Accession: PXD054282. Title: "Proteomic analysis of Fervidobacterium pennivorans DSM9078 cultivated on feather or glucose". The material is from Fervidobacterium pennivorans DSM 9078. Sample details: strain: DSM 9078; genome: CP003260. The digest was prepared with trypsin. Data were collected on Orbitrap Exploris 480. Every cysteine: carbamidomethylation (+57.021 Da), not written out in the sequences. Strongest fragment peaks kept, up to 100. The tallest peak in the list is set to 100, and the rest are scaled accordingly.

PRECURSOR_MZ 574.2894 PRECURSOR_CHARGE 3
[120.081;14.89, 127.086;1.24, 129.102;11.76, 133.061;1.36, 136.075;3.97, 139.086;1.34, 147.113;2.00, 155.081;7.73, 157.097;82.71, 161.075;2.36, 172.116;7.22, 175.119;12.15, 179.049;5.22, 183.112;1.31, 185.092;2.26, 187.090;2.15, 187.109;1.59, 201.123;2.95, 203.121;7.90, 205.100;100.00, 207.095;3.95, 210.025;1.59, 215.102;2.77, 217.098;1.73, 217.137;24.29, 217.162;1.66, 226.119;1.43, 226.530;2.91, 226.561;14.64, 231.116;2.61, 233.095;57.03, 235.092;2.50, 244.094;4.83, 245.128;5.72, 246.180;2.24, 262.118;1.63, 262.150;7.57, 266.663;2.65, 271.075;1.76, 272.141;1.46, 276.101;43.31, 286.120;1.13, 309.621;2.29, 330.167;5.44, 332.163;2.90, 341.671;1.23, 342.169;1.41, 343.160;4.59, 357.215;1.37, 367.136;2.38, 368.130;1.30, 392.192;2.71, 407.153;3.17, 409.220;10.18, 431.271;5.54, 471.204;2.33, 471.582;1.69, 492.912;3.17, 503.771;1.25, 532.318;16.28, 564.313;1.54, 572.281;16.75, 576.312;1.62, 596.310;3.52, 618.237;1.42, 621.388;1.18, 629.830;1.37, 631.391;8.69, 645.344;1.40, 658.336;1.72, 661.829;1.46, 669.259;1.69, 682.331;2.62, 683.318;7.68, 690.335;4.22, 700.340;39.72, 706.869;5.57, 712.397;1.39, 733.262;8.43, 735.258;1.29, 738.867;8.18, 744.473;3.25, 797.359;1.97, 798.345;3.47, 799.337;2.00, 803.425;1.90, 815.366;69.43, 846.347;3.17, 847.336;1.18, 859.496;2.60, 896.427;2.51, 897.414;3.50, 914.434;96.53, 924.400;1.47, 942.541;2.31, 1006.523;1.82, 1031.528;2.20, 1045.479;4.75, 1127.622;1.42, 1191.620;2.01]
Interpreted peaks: 175.12 -> y1, 217.14 -> a2, 245.13 -> b2, 266.66 -> y5^2, 431.27 -> y4, 492.91 -> y15^3, 503.77 -> y9^2, 532.32 -> y5, 564.31 -> y12-CH4SO^2, 596.31 -> y12^2, 629.83 -> y13-CH4SO^2, 631.39 -> y6, 661.83 -> y13^2, 690.34 -> y14^2, 706.87 -> y15-CH4SO^2, 738.87 -> y15^2, 744.47 -> y7, 859.50 -> y8, 1006.52 -> y9, 1191.62 -> y12
Match: MIPGMGGAM(ox)DLVTGAKR (very likely, 90%)
Mods: oxidation on M9
Precursor mass error: -0.4 ppm
Explained intensity: 13%
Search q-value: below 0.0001
Precursor neutral mass: 1719.846 Da
Order taken from the database: M1-I2, G6-A8, G14-K16
Apparently also in the isolation window: TMVDQYFSR/2 at m/z 573.77, with 233.10 -> b2, 262.15 -> y2, 332.16 -> b3, 409.22 -> y3, 572.28 -> y4, 700.34 -> y5, 815.37 -> y6, 914.43 -> y7, 1045.48 -> y8